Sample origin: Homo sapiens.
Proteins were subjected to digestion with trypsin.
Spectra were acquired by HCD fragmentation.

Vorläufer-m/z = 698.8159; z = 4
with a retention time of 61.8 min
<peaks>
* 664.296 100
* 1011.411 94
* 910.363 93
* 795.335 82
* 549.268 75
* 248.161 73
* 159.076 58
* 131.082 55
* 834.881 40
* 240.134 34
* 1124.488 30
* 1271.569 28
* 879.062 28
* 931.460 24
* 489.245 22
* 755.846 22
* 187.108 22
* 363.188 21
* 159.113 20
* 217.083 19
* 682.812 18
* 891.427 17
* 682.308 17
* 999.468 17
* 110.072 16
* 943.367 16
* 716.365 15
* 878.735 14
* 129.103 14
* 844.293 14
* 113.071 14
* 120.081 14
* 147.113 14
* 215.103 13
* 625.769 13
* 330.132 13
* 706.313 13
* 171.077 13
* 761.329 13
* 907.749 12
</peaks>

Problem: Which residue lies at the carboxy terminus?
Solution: K (lysine).

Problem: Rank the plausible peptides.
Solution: ASVDVDMHMDLHGLFITDMDWDTK (almost certain, 99%)

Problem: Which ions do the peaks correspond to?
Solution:
mz,ion
110.072,H immonium
120.081,F immonium
129.103,y1-H2O
131.082,a2
147.113,y1
159.076,b2
159.113,int SV-CO
187.108,int SV
215.103,int VD
217.083,int TD
240.134,b3-H2O
248.161,y2
330.132,int DVD
363.188,y3
549.268,y4
664.296,y5
795.335,y6
834.881,b15^2+
878.735,y22^3+
879.062,y22^3+ M+1
891.427,b16^2+
910.363,y7
999.468,b18^2+
1011.411,y8
1124.488,y9
1271.569,y10

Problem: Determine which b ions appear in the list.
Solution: b2, b15, b16 and b18.

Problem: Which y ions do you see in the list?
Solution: y1, y2, y3, y4, y5, y6, y7, y8, y9, y10 and y22.

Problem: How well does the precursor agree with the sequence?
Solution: That is an error of +1.9 ppm, since the calculated m/z is 698.8146.